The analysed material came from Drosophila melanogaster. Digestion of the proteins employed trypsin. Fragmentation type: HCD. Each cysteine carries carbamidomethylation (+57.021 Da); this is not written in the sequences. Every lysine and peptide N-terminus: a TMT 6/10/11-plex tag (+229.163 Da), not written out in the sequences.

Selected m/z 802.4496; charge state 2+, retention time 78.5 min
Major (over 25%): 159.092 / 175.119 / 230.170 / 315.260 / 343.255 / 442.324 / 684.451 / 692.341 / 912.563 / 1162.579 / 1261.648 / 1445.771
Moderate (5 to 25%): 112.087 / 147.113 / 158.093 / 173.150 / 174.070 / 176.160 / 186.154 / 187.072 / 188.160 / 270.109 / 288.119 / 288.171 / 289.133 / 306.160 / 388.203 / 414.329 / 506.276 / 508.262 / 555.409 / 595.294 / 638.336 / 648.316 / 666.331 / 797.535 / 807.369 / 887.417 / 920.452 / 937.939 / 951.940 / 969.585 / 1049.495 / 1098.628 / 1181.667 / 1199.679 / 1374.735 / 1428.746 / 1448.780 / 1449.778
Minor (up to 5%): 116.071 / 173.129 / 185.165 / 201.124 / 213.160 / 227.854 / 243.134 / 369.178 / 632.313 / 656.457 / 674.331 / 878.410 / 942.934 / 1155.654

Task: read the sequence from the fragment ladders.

The precursor is at m/z 802.4496, its charge is 2+, and its neutral mass is 1602.885 Da.

y series, read from the C-terminus, starting from water plus a proton (19.018):
y1 175.119: +156.101 = R
y2 306.160: +131.041 = M
y4 506.276: +200.116 = a mass that would fit L/I + S, or T + V
y(n) 692.341: +186.065 = a mass that would fit W, or A + D, or E + G
y(n) 807.369: +115.028 = D
y(n) 920.452: +113.083 = L/I
y(n) 1049.495: +129.043 = E
y(n) 1162.579: +113.084 = L/I
y(n) 1261.648: +99.069 = V
From the last y ion to the whole peptide (MH+): 342.24 = L/I with the terminal +229.16

For the b series, read from the N-terminus and start from a proton (1.007):
b1 343.255: +342.248 = L/I with the terminal +229.16
b2 442.324: +99.069 = V
b3 555.409: +113.085 = L/I
b4 684.451: +129.042 = E
b5 797.535: +113.084 = L/I
b6 912.563: +115.028 = D
b7 969.585: +57.022 = G
b8 1098.628: +129.043 = E
b9 1199.679: +101.051 = T
Gap from the last b ion to MH+ - H2O: 386.20 = a gap of unknown composition

The complement of y 306.160 lies 99.06 from b 1199.679: V

Answer: the peptide is LVLELDGETVMR, with calculated mass 1602.885 Da. Note that the steps do not separate L from I.

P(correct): 99%
Matched peaks:
- imm R-NH3, 112.09
- y1-NH3, 158.09
- int(TV-CO), 173.13
- y1, 175.12
- int(VL-CO), 185.17
- int(GE), 187.07
- int(TV), 201.12
- int(VL), 213.16
- intact tag, 230.17
- int(LE), 243.13
- int(GET-H2O), 270.11
- int(GET), 288.12
- y2-NH3, 289.13
- y2, 306.16
- a1, 315.26
- b1, 343.26
- y3-NH3, 388.20
- a2, 414.33
- b2, 442.32
- y4, 506.28
- b3, 555.41
- a4, 656.46
- y6-H2O, 674.33
- b4, 684.45
- y6, 692.34
- b5, 797.54
- y7, 807.37
- b6, 912.56
- y8, 920.45
- b7, 969.59
- y9, 1049.50
- b8, 1098.63
- y10, 1162.58
- b9-H2O, 1181.67
- b9, 1199.68
- y11, 1261.65